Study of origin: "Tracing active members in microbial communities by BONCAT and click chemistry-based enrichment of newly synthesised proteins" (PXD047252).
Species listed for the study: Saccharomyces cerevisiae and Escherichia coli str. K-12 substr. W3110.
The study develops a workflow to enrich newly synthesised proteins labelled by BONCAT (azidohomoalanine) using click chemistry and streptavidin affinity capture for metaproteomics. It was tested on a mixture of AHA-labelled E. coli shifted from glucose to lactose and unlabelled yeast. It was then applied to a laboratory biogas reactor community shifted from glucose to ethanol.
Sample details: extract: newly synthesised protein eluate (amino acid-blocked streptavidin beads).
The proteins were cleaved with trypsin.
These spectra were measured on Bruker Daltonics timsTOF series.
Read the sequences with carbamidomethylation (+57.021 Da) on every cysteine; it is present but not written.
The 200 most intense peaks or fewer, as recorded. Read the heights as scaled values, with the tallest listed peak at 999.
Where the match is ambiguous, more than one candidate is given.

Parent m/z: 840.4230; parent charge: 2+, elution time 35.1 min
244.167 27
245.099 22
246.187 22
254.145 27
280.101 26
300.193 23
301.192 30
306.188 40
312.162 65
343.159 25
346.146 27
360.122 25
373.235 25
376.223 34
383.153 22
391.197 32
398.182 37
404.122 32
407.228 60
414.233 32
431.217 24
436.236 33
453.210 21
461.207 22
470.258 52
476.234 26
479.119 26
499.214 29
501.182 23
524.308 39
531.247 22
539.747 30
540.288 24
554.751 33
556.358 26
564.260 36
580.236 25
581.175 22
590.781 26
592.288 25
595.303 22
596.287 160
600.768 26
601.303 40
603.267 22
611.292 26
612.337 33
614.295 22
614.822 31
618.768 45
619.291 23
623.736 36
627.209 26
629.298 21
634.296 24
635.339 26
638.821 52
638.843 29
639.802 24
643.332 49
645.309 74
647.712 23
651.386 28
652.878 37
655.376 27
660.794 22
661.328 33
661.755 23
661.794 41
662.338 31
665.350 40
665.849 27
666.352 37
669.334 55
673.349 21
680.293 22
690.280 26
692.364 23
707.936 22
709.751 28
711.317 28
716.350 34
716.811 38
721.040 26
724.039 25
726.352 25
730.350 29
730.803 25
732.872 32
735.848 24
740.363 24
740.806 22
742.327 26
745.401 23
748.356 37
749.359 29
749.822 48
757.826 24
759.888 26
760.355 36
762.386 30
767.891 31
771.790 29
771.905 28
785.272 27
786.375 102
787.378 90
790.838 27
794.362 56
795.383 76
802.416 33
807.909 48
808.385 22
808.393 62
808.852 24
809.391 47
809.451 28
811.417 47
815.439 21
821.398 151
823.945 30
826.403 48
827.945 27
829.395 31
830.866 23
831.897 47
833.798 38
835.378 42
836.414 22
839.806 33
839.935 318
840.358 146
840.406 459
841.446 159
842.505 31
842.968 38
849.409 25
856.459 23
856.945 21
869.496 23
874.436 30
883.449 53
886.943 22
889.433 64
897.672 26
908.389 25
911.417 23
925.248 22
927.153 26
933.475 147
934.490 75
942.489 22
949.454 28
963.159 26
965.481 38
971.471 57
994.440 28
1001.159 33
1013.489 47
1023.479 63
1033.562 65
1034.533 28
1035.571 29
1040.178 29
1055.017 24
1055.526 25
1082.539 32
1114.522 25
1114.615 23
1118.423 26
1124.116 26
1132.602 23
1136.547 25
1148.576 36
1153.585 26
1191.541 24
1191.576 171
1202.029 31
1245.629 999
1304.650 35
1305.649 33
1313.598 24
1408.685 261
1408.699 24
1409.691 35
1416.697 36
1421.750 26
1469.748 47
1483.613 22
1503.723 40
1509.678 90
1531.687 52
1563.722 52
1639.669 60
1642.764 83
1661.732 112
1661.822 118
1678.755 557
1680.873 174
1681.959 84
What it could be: {"GTIYPDVIESAASATGK": "uncertain"}
Neutral mass: 1678.831 Da
Annotated peaks: a3 at 244.167 | b3-H2O at 254.145 | y4 at 376.223 | b6-H2O at 629.298 | y8 at 692.364 | y9 at 821.398 | y10 at 934.490 | y11 at 1033.562 | y12 at 1148.576 | y13 at 1245.629 | b13 at 1304.650 | b13 isotope at 1305.649 | y14 at 1408.685 | y14 isotope at 1409.691